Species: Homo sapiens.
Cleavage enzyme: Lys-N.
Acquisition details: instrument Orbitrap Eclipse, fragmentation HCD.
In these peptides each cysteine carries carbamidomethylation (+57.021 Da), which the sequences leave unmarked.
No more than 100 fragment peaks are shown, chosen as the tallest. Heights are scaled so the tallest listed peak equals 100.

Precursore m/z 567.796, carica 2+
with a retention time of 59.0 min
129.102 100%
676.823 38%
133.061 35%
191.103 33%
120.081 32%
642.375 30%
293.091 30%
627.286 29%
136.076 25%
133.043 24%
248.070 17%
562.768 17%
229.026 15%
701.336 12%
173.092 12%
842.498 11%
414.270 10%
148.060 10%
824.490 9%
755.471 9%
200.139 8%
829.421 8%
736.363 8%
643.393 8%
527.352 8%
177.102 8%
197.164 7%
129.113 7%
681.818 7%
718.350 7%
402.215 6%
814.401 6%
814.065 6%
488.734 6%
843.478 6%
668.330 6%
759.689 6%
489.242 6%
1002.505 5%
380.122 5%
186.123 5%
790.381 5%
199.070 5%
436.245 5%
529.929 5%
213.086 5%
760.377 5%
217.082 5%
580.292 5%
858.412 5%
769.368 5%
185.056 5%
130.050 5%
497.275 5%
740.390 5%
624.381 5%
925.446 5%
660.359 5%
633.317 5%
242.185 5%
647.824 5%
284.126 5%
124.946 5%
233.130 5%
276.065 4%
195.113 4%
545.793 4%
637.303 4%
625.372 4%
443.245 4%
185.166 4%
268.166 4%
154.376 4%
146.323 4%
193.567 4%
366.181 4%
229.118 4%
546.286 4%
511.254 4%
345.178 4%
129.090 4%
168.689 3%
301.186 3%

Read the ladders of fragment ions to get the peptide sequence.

For the precursor at m/z 567.796 in charge state 2+, the neutral mass is 1133.577 Da.

y ladder, starting at 19.018 for water plus a proton, read from the C-terminus:
y1 133.061: +114.043 = N
y2 293.091: +160.030 = C(+57.02)
y3 380.122: +87.031 = S
Remaining mass between the last y ion and MH+: 754.46 = residues not identified by this step

For the b series, read from the N-terminus and start from a proton (1.007):
b2 200.139: +199.132 = a gap that fits A + K (order open)
b3 301.186: +101.047 = T
b4 414.270: +113.084 = L/I
b5 527.352: +113.082 = L/I
b6 642.375: +115.023 = D
b7 755.471: +113.096 = L/I
b8 842.498: +87.027 = S
Remaining mass between the last b ion and MH+ - H2O: 274.08 = a gap that fits C(+57.02) + N (order open)

Result: [gap 199.132]TLLDLSCN, incomplete where a mass is shown. Mass does not tell L from I, so L stands for either.

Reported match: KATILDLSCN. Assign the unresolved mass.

Gap 199.132 -> KA (199.132)
The whole peptide comes to 1133.575 Da, against 1133.577 measured.

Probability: 99%
Explained peaks:
| m/z | ion |
|---|---|
| 133.043 | imm(C(cam)) |
| 133.061 | y1 |
| 200.139 | b2 |
| 276.065 | y2-NH3 |
| 293.091 | y2 |
| 301.186 | b3 |
| 380.122 | y3 |
| 414.270 | b4 |
| 527.352 | b5 |
| 624.381 | b6-H2O |
| 642.375 | b6 |
| 755.471 | b7 |
| 824.490 | b8-H2O |
| 842.498 | b8 |